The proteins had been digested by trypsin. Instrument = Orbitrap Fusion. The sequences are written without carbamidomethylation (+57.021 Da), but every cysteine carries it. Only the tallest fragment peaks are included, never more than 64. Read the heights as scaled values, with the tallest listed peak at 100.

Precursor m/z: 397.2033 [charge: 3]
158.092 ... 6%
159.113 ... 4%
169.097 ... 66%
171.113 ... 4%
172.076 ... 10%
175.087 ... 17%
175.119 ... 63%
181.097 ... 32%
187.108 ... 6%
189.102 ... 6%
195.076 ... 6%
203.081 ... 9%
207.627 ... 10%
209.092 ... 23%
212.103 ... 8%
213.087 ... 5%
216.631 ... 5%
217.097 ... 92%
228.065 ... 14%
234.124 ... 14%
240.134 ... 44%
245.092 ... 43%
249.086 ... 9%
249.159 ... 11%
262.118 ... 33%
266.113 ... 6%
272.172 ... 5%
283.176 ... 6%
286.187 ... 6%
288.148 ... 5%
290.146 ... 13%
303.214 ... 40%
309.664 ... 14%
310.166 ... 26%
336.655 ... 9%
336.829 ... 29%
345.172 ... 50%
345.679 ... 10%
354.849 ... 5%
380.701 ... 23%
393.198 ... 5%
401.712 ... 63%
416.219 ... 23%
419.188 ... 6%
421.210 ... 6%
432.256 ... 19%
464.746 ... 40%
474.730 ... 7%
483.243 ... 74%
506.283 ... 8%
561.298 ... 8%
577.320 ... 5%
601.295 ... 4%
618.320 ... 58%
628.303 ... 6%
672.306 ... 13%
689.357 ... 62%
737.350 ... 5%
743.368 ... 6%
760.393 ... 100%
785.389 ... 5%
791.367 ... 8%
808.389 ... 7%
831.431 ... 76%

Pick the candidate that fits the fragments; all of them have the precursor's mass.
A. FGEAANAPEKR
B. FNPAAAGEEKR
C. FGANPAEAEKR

(B)
The b and y ion matches total 4 for A, 14 for B and 4 for C.

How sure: 99%
Fragment ions: 175.119 = y1 | 303.214 = y2 | 432.256 = y3 | 216.631 = y3++ | 561.298 = y4 | 618.320 = y5 | 309.664 = y5++ | 689.357 = y6 | 760.393 = y7 | 380.701 = y7++ | 831.431 = y8 | 416.219 = y8++ | 464.746 = y9++ | 310.166 = y9+++ | 262.118 = b2 | 158.092 = y1-NH3 | 286.187 = y2-NH3 | 207.627 = y3-H2O++ | 601.295 = y5-NH3 | 743.368 = y7-NH3 | 245.092 = b2-NH3 | 234.124 = a2 | 212.103 = internal NP | 240.134 = internal PAA
Further peaks fit a co-eluting peptide: APDVACAPHPR (3+, m/z 397.53): 169.097 = b2 | 272.172 = y2 | 506.283 = y4 | 577.320 = y5 | 737.350 = y6 | 808.389 = y7